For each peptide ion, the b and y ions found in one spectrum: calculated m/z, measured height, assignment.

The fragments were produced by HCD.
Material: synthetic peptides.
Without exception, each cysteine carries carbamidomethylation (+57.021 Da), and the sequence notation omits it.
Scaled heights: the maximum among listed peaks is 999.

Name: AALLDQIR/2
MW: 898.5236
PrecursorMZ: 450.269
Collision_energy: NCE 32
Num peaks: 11
143.08 190 b2
175.12 102 y1
256.17 172 b3
288.20 40 y2
322.69 19 y5(2+)
379.23 16 y6(2+)
416.26 277 y3
531.29 804 y4
644.37 999 y5
757.46 446 y6
828.49 57 y7

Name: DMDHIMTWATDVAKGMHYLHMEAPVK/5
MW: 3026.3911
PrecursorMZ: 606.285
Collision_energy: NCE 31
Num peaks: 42
147.11 331 y1
246.18 55 y2
247.07 27 b2
306.63 25 b5(2+)
343.23 186 y3
372.15 22 b6(2+)
406.21 177 y7(2+)
414.27 141 y4
422.67 60 b7(2+)
462.75 32 y8(2+)
499.16 395 b4
514.26 87 y13(3+)
515.71 55 b8(2+)
537.94 104 y14(3+)
543.31 74 y5
544.28 73 y9(2+)
570.97 237 y15(3+)
609.31 408 y16(3+)
612.24 539 b5
612.81 80 y10(2+)
642.99 829 y17(3+)
666.67 999 y18(3+)
674.35 170 y6
678.33 47 y11(2+)
706.84 251 y12(2+)
728.70 195 y19(3+)
743.29 367 b6
762.38 135 y20(3+)
770.89 162 y13(2+)
806.06 38 y21(3+)
806.41 317 y14(2+)
811.41 278 y7
844.33 325 b7
855.94 99 y15(2+)
913.46 143 y16(2+)
924.50 68 y8
963.98 116 y17(2+)
999.50 154 y18(2+)
1030.41 64 b8
1087.56 59 y9
1101.45 34 b9
1412.68 33 y12

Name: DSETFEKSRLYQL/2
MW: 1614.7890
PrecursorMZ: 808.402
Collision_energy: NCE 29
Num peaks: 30
132.10 36 y1
203.07 282 b2
260.16 338 y2
332.11 377 b3
423.22 140 y3
433.16 535 b4
454.27 40 y7(2+)
518.79 62 y8(2+)
536.31 32 y4
540.75 211 b9(2+)
580.22 118 b5
592.33 271 y9(2+)
597.29 136 b10(2+)
642.85 848 y10(2+)
678.83 307 b11(2+)
692.41 270 y5
707.37 280 y11(2+)
709.27 120 b6
742.85 792 b12(2+)
750.89 712 y12(2+)
779.44 999 y6
907.54 839 y7
924.39 58 b8
1036.58 895 y8
1080.50 142 b9
1183.65 587 y9
1193.58 170 b10
1284.69 247 y10
1356.64 198 b11
1413.74 22 y11

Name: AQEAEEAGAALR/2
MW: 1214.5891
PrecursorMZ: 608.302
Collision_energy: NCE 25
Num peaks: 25
175.12 56 y1
200.10 811 b2
288.20 52 y2
329.15 373 b3
344.19 2 y7(2+)
359.24 107 y3
400.18 164 b4
408.71 9 y8(2+)
430.28 61 y4
444.23 2 y9(2+)
487.30 387 y5
508.75 41 y10(2+)
529.23 107 b5
558.34 364 y6
572.78 69 y11(2+)
658.27 80 b6
687.38 411 y7
729.30 75 b7
786.33 20 b8
816.42 500 y8
857.36 33 b9
887.46 592 y9
928.40 24 b10
1016.50 999 y10
1041.48 12 b11

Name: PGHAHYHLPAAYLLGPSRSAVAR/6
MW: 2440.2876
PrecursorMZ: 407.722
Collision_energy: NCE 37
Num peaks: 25
155.08 70 b2
175.12 330 y1
246.16 59 y2
252.15 13 y5(2+)
281.83 61 y8(3+)
292.14 53 b3
345.22 47 y3
363.18 62 b4
373.72 207 y7(2+)
400.68 395 b7(2+)
416.26 65 y4
422.24 386 y8(2+)
450.75 999 y9(2+)
457.23 426 b8(2+)
500.24 101 b5
503.29 203 y5
505.75 111 b9(2+)
507.30 199 y10(2+)
541.27 331 b10(2+)
563.84 17 y11(2+)
576.79 180 b11(2+)
663.30 140 b6
716.41 15 y14(2+)
800.36 216 b7
913.44 198 b8